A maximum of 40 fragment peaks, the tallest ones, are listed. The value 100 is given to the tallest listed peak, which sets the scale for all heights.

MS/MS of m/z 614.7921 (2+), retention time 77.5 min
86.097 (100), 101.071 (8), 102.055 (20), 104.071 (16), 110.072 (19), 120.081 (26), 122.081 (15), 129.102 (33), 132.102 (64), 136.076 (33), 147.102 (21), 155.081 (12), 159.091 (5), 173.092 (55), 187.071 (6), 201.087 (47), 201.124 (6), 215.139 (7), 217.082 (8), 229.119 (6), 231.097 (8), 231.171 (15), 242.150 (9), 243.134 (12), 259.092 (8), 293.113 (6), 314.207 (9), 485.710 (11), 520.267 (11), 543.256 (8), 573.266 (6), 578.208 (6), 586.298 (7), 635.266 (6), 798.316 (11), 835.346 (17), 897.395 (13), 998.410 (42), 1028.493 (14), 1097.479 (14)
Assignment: AEDDFKEYVL 99%
Calculated mass: 1227.5659 Da
Precursor error: +3.0 ppm
Explained intensity: 62%
Bonds covered: 5 of 9
Neutral mass: 1227.570 Da
Explained peaks: 86.097 immonium L/I, 132.102 y1, 173.092 a2, 201.087 b2, 998.410 b8, 136.076 immonium Y, 120.081 immonium F, 102.055 immonium E, 835.346 b7, 231.171 y2, 1028.493 y8, 1097.479 b9, 578.208 b5, 293.113 internal EY

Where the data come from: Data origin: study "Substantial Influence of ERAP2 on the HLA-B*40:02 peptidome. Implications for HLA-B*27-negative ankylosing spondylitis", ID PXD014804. Species: Homo sapiens. Recorded for this sample: strain: HMy2.C1R transfected with HLA-B*40:02; material: B lymphoblastoid cells; extract: HLA class I-bound peptides (W6/32 immunoaffinity, acid elution). The peptides were not produced by a protease digestion step. MS/MS on Q Exactive, fragmentation by HCD.